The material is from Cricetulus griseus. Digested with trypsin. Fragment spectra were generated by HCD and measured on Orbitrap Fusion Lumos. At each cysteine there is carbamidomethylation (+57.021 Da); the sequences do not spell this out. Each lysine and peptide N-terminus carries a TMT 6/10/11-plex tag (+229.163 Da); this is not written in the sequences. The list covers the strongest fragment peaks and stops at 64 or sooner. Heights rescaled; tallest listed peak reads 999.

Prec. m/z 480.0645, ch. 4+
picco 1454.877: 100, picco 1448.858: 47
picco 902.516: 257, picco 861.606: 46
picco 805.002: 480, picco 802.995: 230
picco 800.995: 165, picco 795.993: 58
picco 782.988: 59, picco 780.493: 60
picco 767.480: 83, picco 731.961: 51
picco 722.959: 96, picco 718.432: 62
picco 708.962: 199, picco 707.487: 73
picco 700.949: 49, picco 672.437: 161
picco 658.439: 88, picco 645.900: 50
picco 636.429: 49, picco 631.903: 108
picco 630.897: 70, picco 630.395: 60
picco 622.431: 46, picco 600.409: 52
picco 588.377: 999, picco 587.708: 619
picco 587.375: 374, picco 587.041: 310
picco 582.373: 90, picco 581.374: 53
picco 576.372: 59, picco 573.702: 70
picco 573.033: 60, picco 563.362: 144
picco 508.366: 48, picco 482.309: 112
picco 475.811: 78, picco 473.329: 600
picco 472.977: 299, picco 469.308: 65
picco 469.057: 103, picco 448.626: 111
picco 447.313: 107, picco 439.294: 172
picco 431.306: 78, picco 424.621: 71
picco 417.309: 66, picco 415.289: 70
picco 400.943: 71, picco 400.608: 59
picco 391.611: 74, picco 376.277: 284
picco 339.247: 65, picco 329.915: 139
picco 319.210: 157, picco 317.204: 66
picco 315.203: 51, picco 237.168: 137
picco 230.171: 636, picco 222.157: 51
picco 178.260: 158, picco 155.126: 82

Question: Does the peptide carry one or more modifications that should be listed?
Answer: None to report.

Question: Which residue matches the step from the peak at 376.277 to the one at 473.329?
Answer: The gap is 97.052, which matches proline (P), residue mass 97.053.

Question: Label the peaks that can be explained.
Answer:
376.277  y1
473.329  y2
237.168  y2++
718.432  y5
902.516  y7
630.395  y8++
508.366  b3++
339.247  b3+++
600.409  b5++
400.608  b5+++
672.437  b7++
448.626  b7+++
722.959  b8++
482.309  b8+++
475.811  precursor-NH3++++
230.171  intact tag
400.943  b5+++ M+1
630.897  y8++ M+1

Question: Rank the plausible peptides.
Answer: AKKPSGSTPK, confident